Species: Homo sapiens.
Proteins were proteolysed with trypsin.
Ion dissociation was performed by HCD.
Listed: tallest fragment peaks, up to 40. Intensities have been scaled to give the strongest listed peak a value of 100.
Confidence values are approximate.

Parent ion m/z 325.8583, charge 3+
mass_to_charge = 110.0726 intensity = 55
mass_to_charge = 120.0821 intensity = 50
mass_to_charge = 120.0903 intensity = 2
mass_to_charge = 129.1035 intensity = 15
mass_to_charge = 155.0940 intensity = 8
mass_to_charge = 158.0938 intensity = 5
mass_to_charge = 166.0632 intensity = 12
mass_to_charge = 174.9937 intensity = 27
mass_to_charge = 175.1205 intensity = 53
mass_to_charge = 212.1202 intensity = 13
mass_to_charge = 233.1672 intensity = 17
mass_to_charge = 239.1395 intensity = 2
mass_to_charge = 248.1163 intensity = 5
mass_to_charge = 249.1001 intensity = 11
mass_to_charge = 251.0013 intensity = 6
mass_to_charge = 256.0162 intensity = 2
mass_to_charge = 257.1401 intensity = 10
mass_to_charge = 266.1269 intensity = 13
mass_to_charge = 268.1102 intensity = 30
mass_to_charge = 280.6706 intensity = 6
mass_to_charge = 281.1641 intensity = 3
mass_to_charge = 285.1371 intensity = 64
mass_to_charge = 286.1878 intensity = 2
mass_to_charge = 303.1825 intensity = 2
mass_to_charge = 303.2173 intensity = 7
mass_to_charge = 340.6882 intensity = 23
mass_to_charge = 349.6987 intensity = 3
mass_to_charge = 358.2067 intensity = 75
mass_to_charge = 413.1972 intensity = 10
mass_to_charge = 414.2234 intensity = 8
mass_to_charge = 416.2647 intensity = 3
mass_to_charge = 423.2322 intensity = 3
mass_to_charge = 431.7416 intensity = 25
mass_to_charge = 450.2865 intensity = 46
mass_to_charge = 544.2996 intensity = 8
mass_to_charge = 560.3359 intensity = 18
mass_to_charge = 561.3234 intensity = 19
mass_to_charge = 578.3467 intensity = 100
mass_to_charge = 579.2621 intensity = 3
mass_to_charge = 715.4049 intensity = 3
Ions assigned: 578.3467: y_4 | 358.2067: y_5(2+) | 285.1371: internal-FH | 110.0726: H immonium | 175.1205: y_1 | 120.0821: F immonium | 450.2865: y_3 | 431.7416: y_6(2+) | 561.3234: y_4-NH3 | 560.3359: y_4-H2O | 233.1672: a_2 | 266.1269: internal-HQ | 257.1401: internal-FH-CO | 413.1972: internal-FHQ | 303.2173: y_2 | 158.0938: y_1-NH3 | 281.1641: y_4-NH3(2+) | 715.4049: y_5 | 423.2322: y_6-NH3(2+) | 239.1395: y_5(3+) | 286.1878: y_2-NH3
Call: LFHQFKR
Confidence: very strong, 99%
Mods: none
Elemental formula: C47H70N14O9
Calculated monoisotopic mass: 974.5450 Da
Mass error: +8.2 ppm
Intensity explained: 76%